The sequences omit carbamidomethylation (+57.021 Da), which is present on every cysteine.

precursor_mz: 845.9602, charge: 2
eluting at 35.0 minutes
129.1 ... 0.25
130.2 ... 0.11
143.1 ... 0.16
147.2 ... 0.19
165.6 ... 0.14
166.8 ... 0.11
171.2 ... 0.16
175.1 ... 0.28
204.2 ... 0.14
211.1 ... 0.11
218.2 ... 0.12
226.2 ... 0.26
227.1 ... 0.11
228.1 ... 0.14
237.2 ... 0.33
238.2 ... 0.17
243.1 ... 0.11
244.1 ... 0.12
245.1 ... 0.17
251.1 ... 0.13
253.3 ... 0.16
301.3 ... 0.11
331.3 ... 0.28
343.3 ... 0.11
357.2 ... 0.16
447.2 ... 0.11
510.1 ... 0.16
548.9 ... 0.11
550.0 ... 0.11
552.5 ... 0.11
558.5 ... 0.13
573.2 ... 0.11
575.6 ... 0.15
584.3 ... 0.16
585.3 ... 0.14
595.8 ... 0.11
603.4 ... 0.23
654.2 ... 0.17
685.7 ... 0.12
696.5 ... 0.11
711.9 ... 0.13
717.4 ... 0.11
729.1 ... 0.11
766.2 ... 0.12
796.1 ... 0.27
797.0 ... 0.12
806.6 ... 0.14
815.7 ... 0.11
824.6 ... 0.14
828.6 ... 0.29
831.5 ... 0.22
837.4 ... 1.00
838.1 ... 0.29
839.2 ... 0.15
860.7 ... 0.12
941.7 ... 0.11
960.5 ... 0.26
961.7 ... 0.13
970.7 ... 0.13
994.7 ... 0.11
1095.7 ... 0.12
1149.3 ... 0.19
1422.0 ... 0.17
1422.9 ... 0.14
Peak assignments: y1 (175.1), y7 (831.5), y8 (994.7), y9 (1095.7), y11 (1422.0), y3-NH3 (343.3), b2-NH3 (253.3), precursor-H2O^2+ (837.4), y11 isotope (1422.9)
Candidate: IRYYTYLIMNKGR 90%
Elemental formula: C78H123N21O19S | Mass error: +2.0 ppm | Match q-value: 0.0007 | Protein: Complement C3 (C3, P01024) | Location: 487-499 | Organism: Homo sapiens | Precursor neutral mass: 1689.906 Da | Order taken from the database: I1-R2, L7-G12

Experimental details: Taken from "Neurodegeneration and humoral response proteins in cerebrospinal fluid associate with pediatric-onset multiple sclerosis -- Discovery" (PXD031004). The biological source of the sample is Homo sapiens. Recorded for this sample: material: cerebrospinal fluid; time: first demyelinating attack. The protein sample was treated with trypsin for digestion. Data were collected on Orbitrap Fusion. MS2 resolution: low (0.5 m/z tolerance).